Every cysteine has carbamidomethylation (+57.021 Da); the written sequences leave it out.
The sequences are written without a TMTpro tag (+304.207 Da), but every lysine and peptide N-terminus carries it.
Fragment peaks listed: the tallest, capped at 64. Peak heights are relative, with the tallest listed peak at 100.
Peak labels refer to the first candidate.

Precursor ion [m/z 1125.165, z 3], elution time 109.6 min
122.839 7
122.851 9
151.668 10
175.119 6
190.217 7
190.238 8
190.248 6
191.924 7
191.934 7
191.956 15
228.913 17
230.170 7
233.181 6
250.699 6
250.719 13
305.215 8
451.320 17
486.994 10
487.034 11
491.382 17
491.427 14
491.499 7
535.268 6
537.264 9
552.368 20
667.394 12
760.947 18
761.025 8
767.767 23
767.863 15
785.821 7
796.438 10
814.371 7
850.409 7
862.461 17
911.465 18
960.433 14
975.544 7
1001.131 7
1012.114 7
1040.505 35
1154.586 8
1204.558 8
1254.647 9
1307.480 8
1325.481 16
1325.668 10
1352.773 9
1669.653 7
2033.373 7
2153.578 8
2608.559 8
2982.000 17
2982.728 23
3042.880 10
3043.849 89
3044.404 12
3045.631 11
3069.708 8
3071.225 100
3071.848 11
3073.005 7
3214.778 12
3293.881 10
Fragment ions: {"y_1 +K": 451.320, "y_2 +T": 552.368, "y_3 +D": 667.394, "y_4 +E": 796.438, "y_5 +D": 911.465, "y_6 +E": 1040.505, "y_8 +TI": 1254.647, "b_6": 960.433, "b_8 +LM": 1204.558, "b_5-H2O": 814.371, "b_6-H3PO4": 862.461, "b_7-H3PO4": 975.544, "cleaved tag": 305.215}
Match: SSS[Phospho]SVQLMES[Phospho]SESTNTTIEDEDTK, probability 0.10; or SS[Phospho]SSVQLMES[Phospho]SESTNTTIEDEDTK, probability 0.10; or SSS[Phospho]SVQLMESS[Phospho]ESTNTTIEDEDTK, probability 0.10; or SSS[Phospho]SVQLMESSES[Phospho]TNTTIEDEDTK, probability 0.05
Neutral mass: 3372.473 Da

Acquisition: Sample: Mus musculus. Digestion of the proteins employed trypsin. Spectra were recorded on Orbitrap Fusion using HCD fragmentation.